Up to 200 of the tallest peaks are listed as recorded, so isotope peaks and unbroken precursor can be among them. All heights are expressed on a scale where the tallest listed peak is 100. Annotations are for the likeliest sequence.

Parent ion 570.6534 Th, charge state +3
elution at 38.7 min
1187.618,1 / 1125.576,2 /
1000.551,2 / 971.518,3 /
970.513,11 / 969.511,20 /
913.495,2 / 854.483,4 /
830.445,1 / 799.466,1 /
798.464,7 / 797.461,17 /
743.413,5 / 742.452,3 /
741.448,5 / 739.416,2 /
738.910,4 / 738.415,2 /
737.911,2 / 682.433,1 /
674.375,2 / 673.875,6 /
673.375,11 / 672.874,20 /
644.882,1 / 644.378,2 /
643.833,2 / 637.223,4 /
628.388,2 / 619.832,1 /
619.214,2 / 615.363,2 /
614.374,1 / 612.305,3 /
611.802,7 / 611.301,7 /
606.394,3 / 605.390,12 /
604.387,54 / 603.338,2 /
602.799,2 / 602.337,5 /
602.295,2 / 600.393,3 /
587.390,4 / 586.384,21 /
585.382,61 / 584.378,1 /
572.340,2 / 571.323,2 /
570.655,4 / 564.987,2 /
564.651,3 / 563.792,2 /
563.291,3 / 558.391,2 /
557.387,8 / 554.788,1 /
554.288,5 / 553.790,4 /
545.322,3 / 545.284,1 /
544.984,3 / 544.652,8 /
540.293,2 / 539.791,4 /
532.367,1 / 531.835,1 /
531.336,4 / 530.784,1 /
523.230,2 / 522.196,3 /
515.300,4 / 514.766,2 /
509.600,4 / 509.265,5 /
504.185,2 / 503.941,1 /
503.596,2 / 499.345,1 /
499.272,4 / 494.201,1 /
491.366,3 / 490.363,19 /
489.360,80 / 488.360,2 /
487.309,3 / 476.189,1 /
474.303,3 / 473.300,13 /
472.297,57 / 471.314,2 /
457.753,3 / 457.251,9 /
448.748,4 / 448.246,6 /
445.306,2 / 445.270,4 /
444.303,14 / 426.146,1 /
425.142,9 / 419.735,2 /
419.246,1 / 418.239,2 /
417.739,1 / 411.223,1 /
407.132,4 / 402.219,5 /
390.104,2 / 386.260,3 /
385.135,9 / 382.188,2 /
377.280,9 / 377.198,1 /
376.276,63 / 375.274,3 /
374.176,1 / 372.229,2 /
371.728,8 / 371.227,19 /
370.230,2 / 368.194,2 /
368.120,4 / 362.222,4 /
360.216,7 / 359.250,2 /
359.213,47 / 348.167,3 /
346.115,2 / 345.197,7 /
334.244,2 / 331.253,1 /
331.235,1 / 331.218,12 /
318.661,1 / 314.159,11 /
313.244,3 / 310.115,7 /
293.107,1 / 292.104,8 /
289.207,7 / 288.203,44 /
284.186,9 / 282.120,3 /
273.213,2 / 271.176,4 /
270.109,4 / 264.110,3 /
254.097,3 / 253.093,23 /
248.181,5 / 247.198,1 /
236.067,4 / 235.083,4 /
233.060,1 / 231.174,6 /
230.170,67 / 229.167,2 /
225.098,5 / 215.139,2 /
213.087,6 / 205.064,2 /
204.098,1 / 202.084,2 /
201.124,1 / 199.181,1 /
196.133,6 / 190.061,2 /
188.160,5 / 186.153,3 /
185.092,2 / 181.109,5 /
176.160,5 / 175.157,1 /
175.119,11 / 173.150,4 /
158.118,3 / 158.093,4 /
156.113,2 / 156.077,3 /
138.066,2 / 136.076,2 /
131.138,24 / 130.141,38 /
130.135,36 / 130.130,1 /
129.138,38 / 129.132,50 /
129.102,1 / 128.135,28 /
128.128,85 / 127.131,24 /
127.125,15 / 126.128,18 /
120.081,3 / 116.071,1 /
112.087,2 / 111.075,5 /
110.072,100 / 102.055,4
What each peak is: 102.055 (imm. E); 110.072 (imm. H); 111.075 (imm. H+i); 126.128 (tag reporter); 127.125 (tag reporter); 127.131 (tag reporter); 128.128 (tag reporter); 128.135 (tag reporter); 129.132 (tag reporter); 129.138 (tag reporter); 130.130 (tag reporter); 130.135 (tag reporter); 130.141 (tag reporter); 131.138 (tag reporter); 185.092 (internal-PD-CO); 213.087 (internal-PD); 225.098 (internal-DH-CO); 230.170 (whole tag); 231.174 (whole tag+i); 253.093 (internal-DH); 254.097 (internal-DH+i); 270.109 (internal-PDG); 310.115 (internal-GDH); 331.218 (a1); 359.213 (b1); 359.250 (y1-NH3); 360.216 (b1+i); 362.222 (y4-H2O^2); 368.120 (internal-DHD); 371.227 (y4^2); 371.728 (y4^2+i); 372.229 (y4^2+2i); 376.276 (y1); 377.280 (y1+i); 385.135 (internal-PDGD); 419.735 (y5-H2O^2); 425.142 (internal-DGDH); 426.146 (internal-DGDH+i); 444.303 (a2); 445.306 (a2+i); 448.246 (y6-H2O^2); 448.748 (y6-H2O^2+i); 457.251 (y6^2); 457.753 (y6^2+i); 472.297 (b2); 473.300 (b2+i); 474.303 (b2+2i); 489.360 (y2); 490.363 (y2+i); 491.366 (y2+2i); 514.766 (y7^2); 522.196 (internal-PDGDH); 553.790 (b8^2); 554.288 (y8-H2O^2); 554.788 (y8-H2O^2+i); 557.387 (a3); 558.391 (a3+i); 563.291 (y8^2); 563.792 (y8^2+i); 564.651 (parent-H2O^3); 564.987 (parent-H2O^3+i); 570.655 (parent^3); 585.382 (b3); 586.384 (b3+i); 587.390 (b3+2i); 602.295 (b9-H2O^2); 602.799 (b9-H2O^2+i); 604.387 (y3); 605.390 (y3+i); 606.394 (y3+2i); 611.301 (b9^2); 611.802 (b9^2+i); 612.305 (b9^2+2i); 619.832 (y9^2); 637.223 (internal-PDGDHD); 682.433 (b4); 741.448 (y4); 742.452 (y4+i); 797.461 (b5); 798.464 (b5+i); 799.466 (b5+2i); 854.483 (b6); 913.495 (y6); 969.511 (b7); 970.513 (b7+i); 971.518 (b7+2i); 1125.576 (y8)
Likeliest peptide: (+229.16)-EILPDGDHDLK(+229.16)
Certainty: near certain, 99%
PTMs: a TMT 6/10/11-plex tag on the N-terminus and a TMT 6/10/11-plex tag on K11; Formula: C70[13C]8H126N16[15N]2O24; Precursor mass error: -1.0 ppm; Intensity explained: 77%; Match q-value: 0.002; Neutral mass: 1708.938 Da; Order not fixed by the main ion series: none

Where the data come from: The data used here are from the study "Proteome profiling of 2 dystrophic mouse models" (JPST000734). The biological source of the sample is Mus musculus. The sample: strain: C57BL/6 background; material: tibialis anterior muscle; health: mixed: healthy and Duchenne muscular dystrophy models; multiplexed genotypes: wild type, mdx, mdx52 (3 mice each); fraction: IEF fraction 27. The digest was prepared with trypsin. The fragmentation method was HCD, and the measurements were made on Q Exactive.